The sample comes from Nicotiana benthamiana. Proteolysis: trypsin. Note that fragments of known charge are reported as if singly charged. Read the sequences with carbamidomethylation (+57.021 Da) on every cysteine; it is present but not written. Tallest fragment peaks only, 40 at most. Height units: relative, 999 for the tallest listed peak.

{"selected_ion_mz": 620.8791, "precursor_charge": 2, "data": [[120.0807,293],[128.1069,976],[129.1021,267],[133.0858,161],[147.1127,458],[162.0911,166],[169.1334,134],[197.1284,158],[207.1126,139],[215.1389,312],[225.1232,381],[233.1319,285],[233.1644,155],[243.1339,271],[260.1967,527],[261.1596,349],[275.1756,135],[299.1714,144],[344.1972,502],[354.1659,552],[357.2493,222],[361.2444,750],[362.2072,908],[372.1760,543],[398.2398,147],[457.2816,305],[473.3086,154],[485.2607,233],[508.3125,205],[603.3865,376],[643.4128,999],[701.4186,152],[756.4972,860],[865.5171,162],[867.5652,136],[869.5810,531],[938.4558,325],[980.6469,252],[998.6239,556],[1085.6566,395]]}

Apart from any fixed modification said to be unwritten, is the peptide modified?
Yes (acetylation on the N-terminus).

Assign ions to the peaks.
m/z 128.1069: a1
m/z 129.1021: y1-H2O
m/z 147.1127: y1
m/z 215.1389: a2
m/z 225.1232: b2-H2O
m/z 243.1339: b2
m/z 299.1714: GIQ internal
m/z 354.1659: b3-H2O
m/z 372.1760: b3
m/z 398.2398: GIQV internal
m/z 473.3086: y4
m/z 485.2607: b4
m/z 643.4128: y6
m/z 756.4972: y7
m/z 869.5810: y8
m/z 998.6239: y9
m/z 1085.6566: y10

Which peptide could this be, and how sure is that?
(ac)-LSELLGIQVVK [85%]

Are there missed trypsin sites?
Count: 0.

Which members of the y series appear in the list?
y1, y4, y6, y7, y8, y9 and y10.

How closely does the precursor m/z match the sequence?
theoretical_mz=620.8792; error=-0.2 ppm.